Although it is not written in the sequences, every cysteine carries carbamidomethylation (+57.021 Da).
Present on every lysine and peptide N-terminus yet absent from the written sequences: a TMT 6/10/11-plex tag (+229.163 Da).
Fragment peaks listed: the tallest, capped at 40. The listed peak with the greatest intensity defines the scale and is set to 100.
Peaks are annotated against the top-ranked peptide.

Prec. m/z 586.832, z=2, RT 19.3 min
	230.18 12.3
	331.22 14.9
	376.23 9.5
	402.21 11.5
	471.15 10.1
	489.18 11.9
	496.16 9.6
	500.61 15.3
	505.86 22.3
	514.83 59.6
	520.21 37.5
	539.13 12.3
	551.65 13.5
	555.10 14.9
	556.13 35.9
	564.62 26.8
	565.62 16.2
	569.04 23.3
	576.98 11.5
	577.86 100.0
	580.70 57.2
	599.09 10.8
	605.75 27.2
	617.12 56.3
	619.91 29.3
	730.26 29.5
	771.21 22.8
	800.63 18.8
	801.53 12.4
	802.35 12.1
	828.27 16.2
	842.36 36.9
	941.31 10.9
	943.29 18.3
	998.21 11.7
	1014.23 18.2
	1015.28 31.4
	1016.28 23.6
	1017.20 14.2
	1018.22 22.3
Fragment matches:
230.18 y5²⁺
402.21 y4 or b2
471.15 b3-H2O
489.18 b3
539.13 y6-NH3
556.13 y6
577.86 prec-H2O²⁺
599.09 b4-H2O
617.12 b4
771.21 y8 or b6
828.27 b7
842.36 y9
941.31 b8
Interpretation: TASQPGGLGR [99%]
Elemental formula: C46[13C]4H86N15[15N]O16
Theoretical neutral mass: 1171.6512 Da
Matched intensity: 37%
Bond coverage: 6 of 9
Protein: Voltage-dependent T-type calcium channel subunit alpha-1H (Cacna1h, O88427)
Location: 765-774
Protein's organism: Mus musculus

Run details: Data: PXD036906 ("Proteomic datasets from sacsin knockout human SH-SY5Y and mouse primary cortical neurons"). The sample analysed here came from Mus musculus. Protease for the digest: trypsin. Dissociation method: CID. The fragment scans are low resolution (about ±0.5 m/z).